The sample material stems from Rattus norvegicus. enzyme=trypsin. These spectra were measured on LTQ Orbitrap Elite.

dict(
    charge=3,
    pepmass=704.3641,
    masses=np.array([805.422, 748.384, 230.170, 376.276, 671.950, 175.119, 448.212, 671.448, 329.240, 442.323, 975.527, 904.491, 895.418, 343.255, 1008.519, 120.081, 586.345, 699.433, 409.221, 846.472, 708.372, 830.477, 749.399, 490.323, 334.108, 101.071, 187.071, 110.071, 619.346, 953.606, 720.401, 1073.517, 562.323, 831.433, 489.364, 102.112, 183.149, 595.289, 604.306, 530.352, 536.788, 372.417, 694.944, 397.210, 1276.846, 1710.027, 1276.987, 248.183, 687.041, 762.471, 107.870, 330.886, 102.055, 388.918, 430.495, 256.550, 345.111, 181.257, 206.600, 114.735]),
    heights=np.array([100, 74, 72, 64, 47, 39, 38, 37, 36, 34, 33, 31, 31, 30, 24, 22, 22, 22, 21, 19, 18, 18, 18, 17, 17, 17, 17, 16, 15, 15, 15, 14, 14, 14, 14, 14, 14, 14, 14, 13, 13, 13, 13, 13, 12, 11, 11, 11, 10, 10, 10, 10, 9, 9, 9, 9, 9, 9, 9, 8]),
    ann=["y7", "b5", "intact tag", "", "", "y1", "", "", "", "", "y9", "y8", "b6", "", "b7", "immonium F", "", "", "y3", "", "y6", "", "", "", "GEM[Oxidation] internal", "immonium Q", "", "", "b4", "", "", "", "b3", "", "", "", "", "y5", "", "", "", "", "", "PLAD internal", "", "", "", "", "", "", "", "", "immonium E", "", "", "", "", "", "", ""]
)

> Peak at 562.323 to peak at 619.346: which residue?
A residue mass of 57.021, that of glycine (G), matches the observed gap of 57.023.

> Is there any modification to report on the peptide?
Yep: a TMT 6/10/11-plex tag on the N-terminus and oxidation on M6.

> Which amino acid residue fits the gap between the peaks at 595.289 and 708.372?
Taking the difference yields 113.083, in agreement with leucine or isoleucine (L/I), residue mass 113.084.

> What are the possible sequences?
[TMT6plex]-QGFGEM[Oxidation]LQAVPLADSFR (99%)

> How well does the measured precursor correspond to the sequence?
The calculated m/z equals 704.3646; accordingly, the error equals -0.7 ppm.

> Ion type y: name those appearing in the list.
y1, y3, y5, y6, y7, y8 and y9.

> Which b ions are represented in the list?
b3, b4, b5, b6 and b7.

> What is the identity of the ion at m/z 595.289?
The peak at m/z 595.289 is the ion y5, which here means the last 5 residues (ADSFR), charge 1+.